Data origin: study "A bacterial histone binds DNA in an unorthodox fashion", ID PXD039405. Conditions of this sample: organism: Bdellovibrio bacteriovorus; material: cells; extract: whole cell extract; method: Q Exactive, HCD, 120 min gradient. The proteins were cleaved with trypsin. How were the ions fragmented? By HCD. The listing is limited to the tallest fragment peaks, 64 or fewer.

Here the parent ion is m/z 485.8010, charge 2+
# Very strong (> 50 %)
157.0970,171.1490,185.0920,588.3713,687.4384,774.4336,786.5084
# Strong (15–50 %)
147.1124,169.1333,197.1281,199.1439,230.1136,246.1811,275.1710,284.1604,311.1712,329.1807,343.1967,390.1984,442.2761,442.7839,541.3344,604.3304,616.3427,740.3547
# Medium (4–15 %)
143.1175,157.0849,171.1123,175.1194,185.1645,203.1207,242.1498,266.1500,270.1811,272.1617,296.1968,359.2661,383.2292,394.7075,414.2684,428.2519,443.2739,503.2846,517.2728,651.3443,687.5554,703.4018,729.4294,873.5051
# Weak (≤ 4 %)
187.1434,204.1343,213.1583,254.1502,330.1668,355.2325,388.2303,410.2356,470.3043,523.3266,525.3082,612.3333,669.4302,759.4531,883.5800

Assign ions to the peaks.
{"y6": 687.4384, "a2": 157.0970, "y7": 786.5084, "y5": 588.3713, "b2": 185.0920, "int PV-CO": 169.1333, "b3": 284.1604, "int PV": 197.1281, "int TQ": 230.1136, "int VTQ": 329.1807, "y1": 147.1124, "int TQI": 343.1967, "y2": 246.1811, "int VTQ-H2O": 311.1712, "y3": 359.2661, "int VVTQ": 428.2519, "int QI": 242.1498, "int PVV": 296.1968, "b3-H2O": 266.1500, "int IV-CO": 185.1645, "b4": 383.2292, "y6-H2O": 669.4302, "a4": 355.2325, "b6": 612.3333, "int IV": 213.1583}

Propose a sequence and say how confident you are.
SPVVTQIVK
Chance of being right: 99%
Probable co-eluting peptide: VVAVTIDAGK (2+, m/z 486.79): b2 199.1439, y2 204.1343, b3 270.1811, y3 275.1710, y4 390.1984, y5 503.2846, y6 604.3304, y7 703.4018, y8 774.4336, y9 873.5051